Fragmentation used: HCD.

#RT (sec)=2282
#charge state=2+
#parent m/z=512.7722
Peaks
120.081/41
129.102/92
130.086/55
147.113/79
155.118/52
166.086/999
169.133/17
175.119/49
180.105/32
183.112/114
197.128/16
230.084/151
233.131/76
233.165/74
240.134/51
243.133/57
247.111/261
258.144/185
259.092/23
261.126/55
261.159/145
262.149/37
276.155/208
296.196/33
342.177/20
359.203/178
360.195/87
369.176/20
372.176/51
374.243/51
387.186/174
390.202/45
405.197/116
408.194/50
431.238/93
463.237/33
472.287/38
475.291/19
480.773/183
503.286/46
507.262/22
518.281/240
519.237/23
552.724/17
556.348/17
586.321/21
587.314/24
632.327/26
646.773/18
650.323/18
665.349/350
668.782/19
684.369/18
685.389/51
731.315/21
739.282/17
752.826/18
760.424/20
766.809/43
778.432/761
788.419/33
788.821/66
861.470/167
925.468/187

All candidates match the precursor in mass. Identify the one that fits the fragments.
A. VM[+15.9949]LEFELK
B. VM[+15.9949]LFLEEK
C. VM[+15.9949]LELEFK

Answer: B (VM[+15.9949]LFLEEK).

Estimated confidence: 99%
Fragment assignments: 120.081 imm(F), 129.102 y(1)-H2O, 130.086 y(1)-NH3, 147.113 y(1), 183.112 b(2)-CH4SO, 233.131 internal M[+15.9949]L-CO, 233.165 internal LF-CO, 243.133 internal LE, 247.111 b(2), 258.144 y(2)-H2O, 259.092 internal EE, 261.126 internal M[+15.9949]L, 261.159 internal LF, 276.155 y(2), 296.196 b(3)-CH4SO, 360.195 b(3), 372.176 internal LEE, 374.243 internal LFL, 387.186 y(3)-H2O, 390.202 internal FLE, 405.197 y(3), 408.194 internal M[+15.9949]LF, 431.238 y(7)-CH4SO++, 463.237 y(7)++, 480.773 p-CH4SO++, 503.286 internal LFLE, 507.262 b(4), 518.281 y(4), 556.348 b(5)-CH4SO, 665.349 y(5), 685.389 b(6)-CH4SO, 760.424 y(6)-H2O, 778.432 y(6), 861.470 y(7)-CH4SO, 925.468 y(7)